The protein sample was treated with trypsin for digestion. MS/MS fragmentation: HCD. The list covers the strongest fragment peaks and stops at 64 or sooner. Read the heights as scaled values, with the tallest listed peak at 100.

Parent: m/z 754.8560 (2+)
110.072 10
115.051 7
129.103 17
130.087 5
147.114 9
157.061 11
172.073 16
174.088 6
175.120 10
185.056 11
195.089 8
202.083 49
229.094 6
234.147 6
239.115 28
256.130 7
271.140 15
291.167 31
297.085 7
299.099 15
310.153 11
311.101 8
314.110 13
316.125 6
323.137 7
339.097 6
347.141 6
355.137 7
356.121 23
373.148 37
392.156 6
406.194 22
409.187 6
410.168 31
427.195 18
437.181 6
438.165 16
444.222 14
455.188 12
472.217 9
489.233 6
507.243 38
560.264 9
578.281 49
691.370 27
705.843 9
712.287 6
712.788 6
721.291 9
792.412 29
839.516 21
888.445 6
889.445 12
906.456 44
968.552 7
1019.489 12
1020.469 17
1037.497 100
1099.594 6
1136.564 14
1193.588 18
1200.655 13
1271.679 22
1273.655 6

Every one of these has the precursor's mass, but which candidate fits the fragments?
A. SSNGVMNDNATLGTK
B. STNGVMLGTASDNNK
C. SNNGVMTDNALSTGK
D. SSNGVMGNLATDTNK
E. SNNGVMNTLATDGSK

E (SNNGVMNTLATDGSK).

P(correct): 99%
Ions assigned: y(1) 147.114, y(2) 234.147, y(3) 291.167, y(4) 406.194, y(5) 507.243, y(6) 578.281, y(7) 691.370, y(8) 792.412, y(9) 906.456, y(10) 1037.497, y(11) 1136.564, y(12) 1193.588, b(2) 202.083, b(3) 316.125, b(4) 373.148, b(5) 472.217, y(1)-18 129.103, y(1)-17 130.087, y(5)-18 489.233, y(6)-18 560.264, y(9)-18 888.445, y(10)-18 1019.489, y(10)-17 1020.469, b(2)-17 185.056, b(3)-17 299.099, b(4)-18 355.137, b(4)-17 356.121, b(5)-17 455.188, a(2) 174.088, a(5) 444.222, internal NG 172.073, internal NN 229.094, internal NGV 271.140, internal MNT 347.141
Looks chimeric with: THATMEPVVIAANR, charge 2, m/z 755.40; its peaks: y(1) 175.120, b(2) 239.115, b(3) 310.153, y(8) 839.516, y(9) 968.552, y(10) 1099.594, y(12) 1271.679